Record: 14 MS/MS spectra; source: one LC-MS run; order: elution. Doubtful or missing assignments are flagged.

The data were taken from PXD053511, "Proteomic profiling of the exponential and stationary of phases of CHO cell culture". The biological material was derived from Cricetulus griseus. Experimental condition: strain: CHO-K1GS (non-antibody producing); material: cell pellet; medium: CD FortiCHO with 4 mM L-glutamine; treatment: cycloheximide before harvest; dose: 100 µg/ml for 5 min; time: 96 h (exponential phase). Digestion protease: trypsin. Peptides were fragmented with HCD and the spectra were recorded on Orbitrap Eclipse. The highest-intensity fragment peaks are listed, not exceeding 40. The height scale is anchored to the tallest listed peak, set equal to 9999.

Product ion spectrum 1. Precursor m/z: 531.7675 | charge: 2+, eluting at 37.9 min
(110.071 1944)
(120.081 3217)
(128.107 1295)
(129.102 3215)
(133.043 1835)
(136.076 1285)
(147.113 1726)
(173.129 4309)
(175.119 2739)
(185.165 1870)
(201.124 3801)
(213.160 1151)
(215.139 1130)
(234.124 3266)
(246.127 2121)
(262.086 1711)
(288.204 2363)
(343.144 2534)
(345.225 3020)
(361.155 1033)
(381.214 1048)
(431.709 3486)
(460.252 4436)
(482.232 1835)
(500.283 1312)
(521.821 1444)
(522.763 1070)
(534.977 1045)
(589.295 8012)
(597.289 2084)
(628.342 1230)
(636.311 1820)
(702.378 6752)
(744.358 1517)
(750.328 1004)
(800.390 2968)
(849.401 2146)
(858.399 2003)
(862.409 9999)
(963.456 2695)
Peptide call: VTC[+57.0215]LEN[+0.9840]GLR
Conf.: very high
Modified residues: carbamidomethylation on C3 and deamidation on N6
Theoretical neutral mass: 1061.5175 Da
Share of listed intensity explained: 60%
Bond coverage: 8 of 8
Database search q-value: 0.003
Protein match: Mitochondrial-processing peptidase subunit beta (Pmpcb, A0A8C2M9B3)
Location: 60-68
Peak identities: 133.043 is imm. C(cam), 173.129 is a2, 175.119 is y1, 201.124 is b2, 262.086 is int. TC[+57.0215], 288.204 is y2, 343.144 is b3-H2O, 345.225 is y3, 361.155 is b3, 431.709 is y7++, 460.252 is y4, 482.232 is y8++, 522.763 is precursor-H2O++, 589.295 is y5, 702.378 is y6, 862.409 is y7, 963.456 is y8

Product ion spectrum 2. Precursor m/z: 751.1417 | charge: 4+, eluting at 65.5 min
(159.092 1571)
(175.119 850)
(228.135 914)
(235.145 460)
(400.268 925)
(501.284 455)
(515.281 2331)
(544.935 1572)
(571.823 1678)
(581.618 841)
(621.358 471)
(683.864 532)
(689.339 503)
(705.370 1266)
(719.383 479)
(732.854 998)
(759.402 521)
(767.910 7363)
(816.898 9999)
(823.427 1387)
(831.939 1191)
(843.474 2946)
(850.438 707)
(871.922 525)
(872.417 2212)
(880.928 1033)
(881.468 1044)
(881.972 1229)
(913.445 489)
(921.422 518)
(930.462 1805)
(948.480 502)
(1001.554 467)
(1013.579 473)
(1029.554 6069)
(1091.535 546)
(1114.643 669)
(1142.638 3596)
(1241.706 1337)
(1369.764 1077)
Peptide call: LIRPEYAWIVQPASGAVSDRPGAS[+79.9663]PKR
Conf.: moderate
Also possible: LIRPEYAWIVQPASGAVS[+79.9663]DRPGASPKR - very low
Peak identities under the best match: 159.092 is imm. W, 175.119 is y1, 228.135 is int. VQ, 400.268 is y3, 515.281 is b8++, 544.935 is y16+++, 571.823 is b9++, 621.358 is b10++, 683.864 is y14-H3PO4++, 689.339 is y13++, 719.383 is y15-H3PO4++, 732.854 is y14++, 767.910 is y16-H3PO4++, 816.898 is y16++, 831.939 is y17-H3PO4++, 843.474 is b7, 871.922 is y17-H2O++, 872.417 is y17-NH3++, 880.928 is y17++, 881.468 is y18-H3PO4++, 881.972 is y18-H3PO4++ isotope, 930.462 is y18++, 948.480 is y8, 1001.554 is a8, 1029.554 is b8, 1114.643 is a9, 1142.638 is b9, 1241.706 is b10, 1369.764 is b11

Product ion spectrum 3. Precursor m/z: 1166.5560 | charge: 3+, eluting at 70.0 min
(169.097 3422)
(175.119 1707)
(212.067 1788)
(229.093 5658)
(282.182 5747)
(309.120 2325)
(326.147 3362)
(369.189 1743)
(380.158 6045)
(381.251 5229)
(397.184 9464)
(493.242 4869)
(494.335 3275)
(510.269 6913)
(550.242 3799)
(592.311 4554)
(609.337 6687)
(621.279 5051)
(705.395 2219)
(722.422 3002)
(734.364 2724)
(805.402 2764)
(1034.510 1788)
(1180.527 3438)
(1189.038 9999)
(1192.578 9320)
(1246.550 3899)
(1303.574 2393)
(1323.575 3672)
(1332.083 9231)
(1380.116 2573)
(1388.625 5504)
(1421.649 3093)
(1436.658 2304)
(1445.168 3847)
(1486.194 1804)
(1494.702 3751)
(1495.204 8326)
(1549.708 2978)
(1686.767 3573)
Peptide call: NNPAIVIIGNN[+0.9840]GQINYDHQNDGTTQALASC[+57.0215]QR
Conf.: high
Modified residues: deamidation on N11 and carbamidomethylation on C30
Theoretical neutral mass: 3496.6390 Da
Share of listed intensity explained: 100%
Bond coverage: 20 of 31
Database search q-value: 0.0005
Protein match: Lectin, mannose-binding, 1 (Lman1, A0A8C2LZ98)
Location: 169-200
Peak identities: 169.097 is int. PA, 175.119 is y1, 212.067 is b2-NH3, 229.093 is b2, 282.182 is int. PAI, 309.120 is b3-NH3, 326.147 is b3, 369.189 is a4, 380.158 is b4-NH3, 381.251 is int. PAIV, 397.184 is b4, 493.242 is b5-NH3, 494.335 is int. PAIVI, 510.269 is b5, 550.242 is y4, 592.311 is b6-NH3, 609.337 is b6, 621.279 is y5, 705.395 is b7-NH3, 722.422 is b7, 734.364 is y6, 805.402 is y7, 1034.510 is y9, 1180.527 is y21-NH3++, 1189.038 is y21++, 1192.578 is y11, 1246.550 is y22++, 1303.574 is y23++, 1323.575 is y24-NH3++, 1332.083 is y24++, 1380.116 is y25-NH3++, 1388.625 is y25++, 1421.649 is y13, 1436.658 is y26-NH3++, 1445.168 is y26++, 1486.194 is y27-NH3++, 1494.702 is y27++, 1495.204 is y27++ isotope, 1549.708 is y14, 1686.767 is y15

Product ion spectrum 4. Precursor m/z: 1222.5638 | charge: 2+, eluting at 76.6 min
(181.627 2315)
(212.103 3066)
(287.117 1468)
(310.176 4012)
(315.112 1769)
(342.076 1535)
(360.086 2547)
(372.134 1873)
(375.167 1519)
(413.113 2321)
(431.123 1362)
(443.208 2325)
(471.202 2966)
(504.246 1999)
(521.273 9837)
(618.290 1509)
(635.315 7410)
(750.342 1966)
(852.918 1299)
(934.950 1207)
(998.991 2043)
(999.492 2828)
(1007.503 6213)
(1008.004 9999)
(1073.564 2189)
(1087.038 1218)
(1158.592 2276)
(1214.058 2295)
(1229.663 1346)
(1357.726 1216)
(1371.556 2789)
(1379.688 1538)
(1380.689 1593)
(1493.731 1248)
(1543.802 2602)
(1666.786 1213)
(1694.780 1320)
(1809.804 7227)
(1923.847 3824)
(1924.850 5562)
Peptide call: C[+39.9949]ESAPGC[+57.0215]GVWQRPLIDNPNYK
Conf.: moderate
Peak identities: 212.103 is int. NP, 310.176 is y2, 315.112 is int. PGC[+57.0215], 342.076 is b3-H2O, 360.086 is b3, 372.134 is int. PGC[+57.0215]G, 375.167 is int. PNY, 413.113 is b4-H2O, 431.123 is b4, 471.202 is int. PGC[+57.0215]GV, 504.246 is y4-NH3, 521.273 is y4, 618.290 is y5-NH3, 635.315 is y5, 750.342 is y6, 998.991 is y17-NH3++, 999.492 is y17-NH3++ isotope, 1007.503 is y17++, 1008.004 is y17++ isotope, 1073.564 is y9, 1214.058 is precursor-NH3++, 1229.663 is y10, 1357.726 is y11, 1371.556 is b12, 1543.802 is y12, 1666.786 is a15, 1694.780 is b15, 1809.804 is b16, 1923.847 is b17, 1924.850 is b17 isotope

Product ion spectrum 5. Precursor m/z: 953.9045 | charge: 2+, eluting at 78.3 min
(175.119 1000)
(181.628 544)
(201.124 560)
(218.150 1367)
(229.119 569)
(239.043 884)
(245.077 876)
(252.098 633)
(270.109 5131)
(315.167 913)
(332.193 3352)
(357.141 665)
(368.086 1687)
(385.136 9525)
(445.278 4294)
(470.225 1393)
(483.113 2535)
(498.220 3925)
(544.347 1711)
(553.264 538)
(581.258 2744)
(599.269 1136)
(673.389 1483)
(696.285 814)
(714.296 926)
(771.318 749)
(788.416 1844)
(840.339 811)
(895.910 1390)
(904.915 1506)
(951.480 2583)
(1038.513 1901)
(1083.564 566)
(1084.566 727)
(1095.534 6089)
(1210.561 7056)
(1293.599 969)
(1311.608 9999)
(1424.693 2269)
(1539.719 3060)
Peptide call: S[+79.9663]AEDLTDGSYDEVLNAK
Conf.: high
Modified residues: phosphorylation on S1
Theoretical neutral mass: 1905.7881 Da
Share of listed intensity explained: 87%
Bond coverage: 14 of 16
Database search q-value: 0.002
Protein match: Armadillo repeat containing 10 (Armc10, A0A8C2MY30)
Location: 43-59
Peak identities: 201.124 is y2-NH3, 218.150 is y2, 229.119 is int. DL, 239.043 is b2, 245.077 is int. ED, 270.109 is b3-H3PO4, 315.167 is y3-NH3, 332.193 is y3, 368.086 is b3, 385.136 is b4-H3PO4, 445.278 is y4, 483.113 is b4, 498.220 is b5-H3PO4, 544.347 is y5, 599.269 is b6-H3PO4, 673.389 is y6, 714.296 is b7-H3PO4, 771.318 is b8-H3PO4, 788.416 is y7, 904.915 is precursor-H3PO4++, 951.480 is y8, 1038.513 is y9, 1095.534 is y10, 1210.561 is y11, 1293.599 is y12-H2O, 1311.608 is y12, 1424.693 is y13, 1539.719 is y14

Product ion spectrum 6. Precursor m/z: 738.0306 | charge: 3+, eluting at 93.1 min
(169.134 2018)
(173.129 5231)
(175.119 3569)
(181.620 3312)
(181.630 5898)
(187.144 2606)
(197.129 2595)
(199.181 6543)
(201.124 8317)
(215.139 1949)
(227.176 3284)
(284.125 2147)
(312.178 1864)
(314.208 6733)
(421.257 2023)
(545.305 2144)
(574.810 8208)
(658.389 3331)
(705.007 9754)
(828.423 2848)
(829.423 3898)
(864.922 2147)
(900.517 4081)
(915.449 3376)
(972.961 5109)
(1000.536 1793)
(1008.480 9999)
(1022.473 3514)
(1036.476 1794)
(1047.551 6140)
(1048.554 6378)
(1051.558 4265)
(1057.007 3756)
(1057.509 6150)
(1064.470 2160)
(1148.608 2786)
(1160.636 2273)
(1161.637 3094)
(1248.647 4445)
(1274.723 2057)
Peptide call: VPADTEVVC[+57.0215]APPAAYIDFVR, carrying a sodium ion in place of a proton (+21.982 Da) at an undetermined site
Conf.: low
Peak identities: 169.134 is a2, 175.119 is y1, 197.129 is b2, 284.125 is int. PAD, 421.257 is y3, 574.810 is y10++, 705.007 is y19+++, 864.922 is y15++, 915.449 is y16++, 972.961 is y17++, 1008.480 is y18++, 1036.476 is a10, 1051.558 is y9, 1057.007 is y19++, 1057.509 is y19++ isotope, 1064.470 is b10, 1148.608 is y10

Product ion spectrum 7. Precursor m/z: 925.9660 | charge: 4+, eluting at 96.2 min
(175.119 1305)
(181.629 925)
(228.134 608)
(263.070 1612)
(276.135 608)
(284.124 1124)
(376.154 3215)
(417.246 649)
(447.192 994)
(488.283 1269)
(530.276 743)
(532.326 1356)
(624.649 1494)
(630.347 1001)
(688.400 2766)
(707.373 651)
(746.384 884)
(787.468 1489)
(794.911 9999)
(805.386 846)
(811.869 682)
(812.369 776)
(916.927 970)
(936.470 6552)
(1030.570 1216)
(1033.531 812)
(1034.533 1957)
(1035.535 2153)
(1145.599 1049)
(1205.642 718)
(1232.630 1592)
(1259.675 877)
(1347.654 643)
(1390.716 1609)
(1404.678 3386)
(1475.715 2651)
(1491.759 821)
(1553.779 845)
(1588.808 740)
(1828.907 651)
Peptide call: LNLLQSHPQEVMYFQPGEPPGPVEDDHLPFLR via the M+1 peak
Conf.: high
Modified residues: none
Theoretical neutral mass: 3698.8192 Da
Share of listed intensity explained: 49%
Bond coverage: 9 of 31
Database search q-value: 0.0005
Protein match: Glutaminyl-peptide cyclotransferase-like protein (Qpctl, A0A8C2L9P3)
Location: 305-336
Peak identities: 175.119 is y1, 228.134 is b2, 276.135 is int. FQ, 284.124 is int. PGE, 530.276 is y14+++, 532.326 is y4, 624.649 is y17+++, 630.347 is b11++, 746.384 is y13++, 794.911 is y14++, 936.470 is y17++, 1259.675 is b11, 1390.716 is b12, 1491.759 is y13, 1553.779 is b13, 1588.808 is y14, 1828.907 is b15

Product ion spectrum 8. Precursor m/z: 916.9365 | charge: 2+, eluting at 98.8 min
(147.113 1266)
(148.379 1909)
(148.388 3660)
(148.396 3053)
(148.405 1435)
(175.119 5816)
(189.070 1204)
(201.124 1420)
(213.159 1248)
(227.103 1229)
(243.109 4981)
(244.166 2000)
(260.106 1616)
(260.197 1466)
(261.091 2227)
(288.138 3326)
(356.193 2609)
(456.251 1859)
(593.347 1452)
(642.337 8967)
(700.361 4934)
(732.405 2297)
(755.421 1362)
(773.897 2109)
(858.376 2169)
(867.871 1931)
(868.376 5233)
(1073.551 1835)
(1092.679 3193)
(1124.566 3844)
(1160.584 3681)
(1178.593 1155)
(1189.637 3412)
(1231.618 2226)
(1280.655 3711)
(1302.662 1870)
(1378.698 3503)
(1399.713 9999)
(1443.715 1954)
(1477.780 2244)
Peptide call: GAMEYGVTSDDIFWLK via the M+1 peak
Conf.: high
Modified residues: none
Theoretical neutral mass: 1830.8498 Da
Share of listed intensity explained: 13%
Bond coverage: 7 of 15
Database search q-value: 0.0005
Peak identities: 147.113 is y1, 260.106 is b3, 260.197 is y2, 593.347 is y4, 1124.566 is y9, 1280.655 is y11, 1443.715 is y12

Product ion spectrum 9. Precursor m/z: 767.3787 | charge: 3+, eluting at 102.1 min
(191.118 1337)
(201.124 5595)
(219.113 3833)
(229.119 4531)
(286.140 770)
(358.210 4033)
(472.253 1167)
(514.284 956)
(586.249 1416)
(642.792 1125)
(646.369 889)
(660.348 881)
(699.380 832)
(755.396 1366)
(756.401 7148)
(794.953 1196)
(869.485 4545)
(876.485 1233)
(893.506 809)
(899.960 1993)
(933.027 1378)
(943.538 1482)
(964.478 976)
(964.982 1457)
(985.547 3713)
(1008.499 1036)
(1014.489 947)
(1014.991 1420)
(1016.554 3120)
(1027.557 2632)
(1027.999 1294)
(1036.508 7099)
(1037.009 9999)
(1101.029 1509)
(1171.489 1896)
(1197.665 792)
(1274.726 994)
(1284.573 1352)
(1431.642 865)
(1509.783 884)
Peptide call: unknown

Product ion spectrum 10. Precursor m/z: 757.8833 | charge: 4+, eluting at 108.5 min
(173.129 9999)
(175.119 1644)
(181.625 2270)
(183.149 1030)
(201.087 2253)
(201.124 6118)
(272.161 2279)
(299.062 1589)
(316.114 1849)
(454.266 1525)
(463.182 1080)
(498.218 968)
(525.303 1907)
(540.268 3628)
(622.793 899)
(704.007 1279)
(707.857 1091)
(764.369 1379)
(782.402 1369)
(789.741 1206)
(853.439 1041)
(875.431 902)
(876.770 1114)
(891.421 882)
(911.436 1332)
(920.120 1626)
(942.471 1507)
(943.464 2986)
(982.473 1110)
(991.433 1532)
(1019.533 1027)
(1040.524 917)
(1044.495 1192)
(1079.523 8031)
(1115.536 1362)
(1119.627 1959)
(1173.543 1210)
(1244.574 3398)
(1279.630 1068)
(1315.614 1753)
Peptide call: SLAEDFAEQPIKDAVITVPAFFNQAER with a sodium ion in place of a proton (+21.982 Da); the site is not settled
Conf.: low
Peak identities: 173.129 is a2, 175.119 is y1, 201.087 is int. AE, 201.124 is b2, 272.161 is b3, 316.114 is int. AED, 463.182 is int. AEDF, 498.218 is b5-H2O, 540.268 is y9++, 764.369 is y6, 875.431 is b16++, 876.770 is y23+++, 911.436 is y7, 943.464 is y25+++, 982.473 is y8, 991.433 is b9, 1019.533 is y18++, 1079.523 is y9, 1279.630 is y11

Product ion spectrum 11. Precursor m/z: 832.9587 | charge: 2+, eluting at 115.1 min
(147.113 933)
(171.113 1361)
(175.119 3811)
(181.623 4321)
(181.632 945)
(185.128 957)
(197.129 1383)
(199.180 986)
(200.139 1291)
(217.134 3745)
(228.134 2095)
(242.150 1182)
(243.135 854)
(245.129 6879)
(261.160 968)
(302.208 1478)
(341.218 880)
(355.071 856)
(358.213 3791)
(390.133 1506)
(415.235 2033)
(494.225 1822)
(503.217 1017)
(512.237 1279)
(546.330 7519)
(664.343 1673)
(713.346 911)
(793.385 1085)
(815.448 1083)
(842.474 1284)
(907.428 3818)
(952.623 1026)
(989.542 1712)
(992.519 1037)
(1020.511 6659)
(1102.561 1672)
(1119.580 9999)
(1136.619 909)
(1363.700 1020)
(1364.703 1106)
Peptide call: AHLNDIENIVPFLGI
Conf.: high
Modified residues: none
Theoretical neutral mass: 1663.8934 Da
Share of listed intensity explained: 50%
Bond coverage: 6 of 14
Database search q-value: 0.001
Peptide ends: one end was not made by the enzyme
Peak identities: 171.113 is y2-H2O, 302.208 is y3, 358.213 is int. PFL, 415.235 is int. PFLG, 546.330 is y5, 664.343 is b6, 793.385 is b7, 907.428 is b8, 992.519 is a9, 1020.511 is b9, 1102.561 is b10-NH3, 1119.580 is b10, 1363.700 is b12, 1364.703 is b12 isotope

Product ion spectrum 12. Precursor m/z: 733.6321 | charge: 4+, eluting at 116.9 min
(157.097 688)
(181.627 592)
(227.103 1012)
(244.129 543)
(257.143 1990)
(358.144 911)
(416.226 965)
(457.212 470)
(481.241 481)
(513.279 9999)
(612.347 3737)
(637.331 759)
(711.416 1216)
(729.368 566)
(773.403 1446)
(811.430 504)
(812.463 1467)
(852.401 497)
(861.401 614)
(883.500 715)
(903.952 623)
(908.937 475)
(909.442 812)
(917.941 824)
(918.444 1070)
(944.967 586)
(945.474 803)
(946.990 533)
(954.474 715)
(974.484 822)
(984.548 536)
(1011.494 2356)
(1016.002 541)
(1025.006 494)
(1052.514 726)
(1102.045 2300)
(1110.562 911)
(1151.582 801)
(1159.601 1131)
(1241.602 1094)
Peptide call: VGSAADIPINISETDLSLLTATVVPPSGR + a calcium ion in place of two protons (+37.947 Da) (site open)
Conf.: low
Peak identities: 157.097 is b2, 244.129 is b3, 257.143 is y5++, 416.226 is y4, 513.279 is y5, 612.347 is y6, 711.416 is y7, 729.368 is precursor-NH3++++, 812.463 is y8, 883.500 is y9, 984.548 is y10, 1159.601 is y22++

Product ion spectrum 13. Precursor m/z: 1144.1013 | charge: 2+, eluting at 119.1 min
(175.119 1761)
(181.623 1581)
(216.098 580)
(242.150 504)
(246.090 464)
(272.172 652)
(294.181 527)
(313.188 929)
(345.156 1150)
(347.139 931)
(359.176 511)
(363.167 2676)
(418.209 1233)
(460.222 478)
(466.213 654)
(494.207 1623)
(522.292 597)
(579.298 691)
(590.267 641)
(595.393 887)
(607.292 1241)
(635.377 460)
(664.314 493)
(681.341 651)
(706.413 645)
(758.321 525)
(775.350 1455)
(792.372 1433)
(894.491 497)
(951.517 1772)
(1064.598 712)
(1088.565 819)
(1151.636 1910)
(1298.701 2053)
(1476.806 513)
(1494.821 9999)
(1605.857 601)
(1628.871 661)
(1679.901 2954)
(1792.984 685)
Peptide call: FTNMLGQPVFSLGSTALDLFK via the M+1 peak
Conf.: very high
Modified residues: none
Theoretical neutral mass: 2285.1766 Da
Share of listed intensity explained: 79%
Bond coverage: 14 of 20
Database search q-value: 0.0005
Protein match: Pre-mRNA-processing factor 40 homolog A (Prpf40a, A0A9J7G865)
Location: 721-741
Peak identities: 216.098 is int. TN, 246.090 is int. NM, 294.181 is y2, 345.156 is b3-H2O, 347.139 is int. TNM, 359.176 is int. NML, 363.167 is b3, 460.222 is int. TNML, 466.213 is a4, 494.207 is b4, 522.292 is y4, 579.298 is a5, 590.267 is b5-NH3, 607.292 is b5, 635.377 is y5, 664.314 is b6, 706.413 is y6, 775.350 is b7-NH3, 792.372 is b7, 894.491 is y8, 951.517 is y9, 1064.598 is y10, 1151.636 is y11, 1298.701 is y12, 1476.806 is y14-H2O, 1494.821 is y14, 1605.857 is y15-NH3, 1679.901 is y16, 1792.984 is y17

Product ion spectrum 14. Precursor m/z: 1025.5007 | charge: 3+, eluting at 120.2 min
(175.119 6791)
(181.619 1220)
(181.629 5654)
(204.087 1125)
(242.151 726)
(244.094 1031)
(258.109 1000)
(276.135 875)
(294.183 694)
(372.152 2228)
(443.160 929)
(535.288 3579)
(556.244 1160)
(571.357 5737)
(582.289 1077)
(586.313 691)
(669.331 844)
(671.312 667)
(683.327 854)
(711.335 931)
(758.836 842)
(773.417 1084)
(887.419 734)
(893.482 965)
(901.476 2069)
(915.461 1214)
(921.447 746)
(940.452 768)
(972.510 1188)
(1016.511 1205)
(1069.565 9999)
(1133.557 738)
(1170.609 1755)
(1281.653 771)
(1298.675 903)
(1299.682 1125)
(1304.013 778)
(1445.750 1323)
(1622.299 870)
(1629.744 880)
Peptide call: N[+0.9840]GAQPLEDLDGFQELFQTPAGASDPVTVR via the M+1 peak
Conf.: high
Modified residues: deamidation on N1
Theoretical neutral mass: 3072.4676 Da
Share of listed intensity explained: 65%
Bond coverage: 13 of 28
Peak identities: 175.119 is y1, 244.094 is b3, 258.109 is int. QE, 276.135 is int. FQ, 372.152 is b4, 535.288 is y11++, 571.357 is y5, 582.289 is b6, 683.327 is int. PLEDLD, 711.335 is b7, 773.417 is y7, 901.476 is y9, 972.510 is y10, 1069.565 is y11, 1170.609 is y12, 1281.653 is y13-NH3, 1298.675 is y13, 1299.682 is y13 isotope, 1445.750 is y14